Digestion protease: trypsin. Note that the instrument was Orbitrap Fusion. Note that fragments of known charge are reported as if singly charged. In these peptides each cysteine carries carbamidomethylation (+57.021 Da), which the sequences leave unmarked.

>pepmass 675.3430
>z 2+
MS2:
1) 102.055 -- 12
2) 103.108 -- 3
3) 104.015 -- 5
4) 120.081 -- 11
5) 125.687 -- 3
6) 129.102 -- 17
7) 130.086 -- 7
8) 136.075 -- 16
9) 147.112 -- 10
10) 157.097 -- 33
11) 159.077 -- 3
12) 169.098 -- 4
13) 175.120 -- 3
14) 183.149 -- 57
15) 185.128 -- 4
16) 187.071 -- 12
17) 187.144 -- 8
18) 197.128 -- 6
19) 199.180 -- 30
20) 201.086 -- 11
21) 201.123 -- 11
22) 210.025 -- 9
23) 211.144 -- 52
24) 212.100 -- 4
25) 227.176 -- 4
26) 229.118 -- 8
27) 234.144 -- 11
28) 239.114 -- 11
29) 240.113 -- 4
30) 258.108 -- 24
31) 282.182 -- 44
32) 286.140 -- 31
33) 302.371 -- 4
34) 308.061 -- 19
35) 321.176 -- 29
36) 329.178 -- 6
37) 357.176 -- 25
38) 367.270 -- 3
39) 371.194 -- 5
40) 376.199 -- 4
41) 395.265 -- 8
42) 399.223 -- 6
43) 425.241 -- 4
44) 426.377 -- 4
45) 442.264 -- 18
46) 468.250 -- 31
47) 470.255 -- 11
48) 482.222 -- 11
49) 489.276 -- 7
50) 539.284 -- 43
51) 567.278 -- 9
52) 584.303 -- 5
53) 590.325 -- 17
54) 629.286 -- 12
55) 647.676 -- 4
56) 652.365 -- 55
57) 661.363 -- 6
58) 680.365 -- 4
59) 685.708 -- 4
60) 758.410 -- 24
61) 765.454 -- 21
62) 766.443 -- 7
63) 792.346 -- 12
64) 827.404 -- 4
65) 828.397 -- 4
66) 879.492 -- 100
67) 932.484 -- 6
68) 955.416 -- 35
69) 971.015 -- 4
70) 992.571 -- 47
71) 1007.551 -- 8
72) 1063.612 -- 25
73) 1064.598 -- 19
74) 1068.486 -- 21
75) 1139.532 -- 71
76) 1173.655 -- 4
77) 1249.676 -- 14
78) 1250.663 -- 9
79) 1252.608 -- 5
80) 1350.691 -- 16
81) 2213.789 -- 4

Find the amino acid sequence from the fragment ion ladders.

Since the precursor at m/z 675.3430 has charge 2+, its neutral mass is 1348.671 Da.

y series, C-terminal end first, starting from the mass of water plus a proton (19.018):
y1 147.112: +128.094 = K
y? 482.222: +335.110 = a gap (residues unknown)
y? 629.286: +147.064 = F
y? 792.346: +163.060 = Y
y? 955.416: +163.070 = Y
y? 1068.486: +113.070 = L/I
y? 1139.532: +71.046 = A
y? 1252.608: +113.076 = L/I
Taking the last y ion from MH+ leaves 97.07 = P

Starting from a proton (1.007), the b series reads from the N-terminus:
b2 211.144: +210.137 = possibly L/I + P (order not shown)
b3 282.182: +71.038 = A
b4 395.265: +113.083 = L/I

These steps get as far as PLALYYF<gap 335.110>K, leaving the gaps open. Read L as L or I.

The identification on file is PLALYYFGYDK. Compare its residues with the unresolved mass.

The gap of 335.110 is GYD, calculated 335.112.
Total: 1348.670 Da calculated, 1348.671 Da from the precursor.

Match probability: 99%
Peak assignments: 147.112 y1, 482.222 y4, 629.286 y5, 792.346 y6, 955.416 y7, 1068.486 y8, 1139.532 y9, 1252.608 y10, 211.144 b2, 282.182 b3, 395.265 b4, 129.102 y1-H2O, 130.086 y1-NH3, 183.149 a2, 367.270 a4, 120.081 immonium F, 136.075 immonium Y